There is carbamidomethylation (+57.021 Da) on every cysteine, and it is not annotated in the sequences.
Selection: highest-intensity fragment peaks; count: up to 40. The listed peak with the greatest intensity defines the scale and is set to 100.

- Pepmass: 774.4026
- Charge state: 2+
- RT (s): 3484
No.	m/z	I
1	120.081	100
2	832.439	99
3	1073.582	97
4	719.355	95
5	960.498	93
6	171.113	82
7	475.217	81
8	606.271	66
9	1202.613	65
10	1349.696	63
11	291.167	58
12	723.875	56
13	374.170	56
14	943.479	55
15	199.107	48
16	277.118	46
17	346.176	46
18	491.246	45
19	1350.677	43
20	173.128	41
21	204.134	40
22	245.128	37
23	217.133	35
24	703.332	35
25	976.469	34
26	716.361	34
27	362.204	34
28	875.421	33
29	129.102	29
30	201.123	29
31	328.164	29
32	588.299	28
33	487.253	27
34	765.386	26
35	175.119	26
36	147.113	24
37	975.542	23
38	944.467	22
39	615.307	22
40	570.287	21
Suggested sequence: TPFELQIIDEASGK
Confidence: 99%
Mods: none
Formula: C69H110N16O24
Monoisotopic mass: 1546.7879 Da
Matched intensity: 84%
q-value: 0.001
Protein: ABC transporter domain-containing protein (CAUS1442_LOCUS6979, A0A7R9ZNJ1)
Location: 230-243
Measured neutral mass: 1546.791 Da
Order taken from the database: none
Assignments:
| m/z | ion |
|---|---|
| 120.081 | Imm-F |
| 129.102 | y1-H2O+ |
| 147.113 | y1+ |
| 171.113 | a2+ |
| 199.107 | b2+ |
| 204.134 | y2+ |
| 217.133 | int. PF-CO |
| 245.128 | int. PF |
| 277.118 | int. FE |
| 291.167 | y3+ |
| 328.164 | b3-H2O+ |
| 346.176 | b3+ |
| 362.204 | y4+ |
| 374.170 | int. PFE |
| 475.217 | b4+ |
| 487.253 | int. PFEL |
| 491.246 | y5+ |
| 570.287 | b5-H2O+ |
| 588.299 | b5+ |
| 606.271 | y6+ |
| 716.361 | b6+ |
| 719.355 | y7+ |
| 723.875 | y13++ |
| 765.386 | precursor-H2O++ |
| 832.439 | y8+ |
| 943.479 | y9-NH3+ |
| 960.498 | y9+ |
| 1073.582 | y10+ |
| 1202.613 | y11+ |
| 1349.696 | y12+ |

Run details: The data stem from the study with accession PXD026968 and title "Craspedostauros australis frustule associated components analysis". The sample material stems from Craspedostauros australis. Proteomic characterization of frustule associated components (FACs) from the fouling diatom Craspedostauros australis, to identify the polypeptide (caFAP1) that forms the cell wall coating. Anion-exchange purified FACs were analysed as gel bands, and the whole urea/DTT cell wall extract was analysed in gel pieces. Conditions of this sample: material: frustule (cell wall) extract. Digestion protease: trypsin. The mass spectrometer was Q Exactive HF.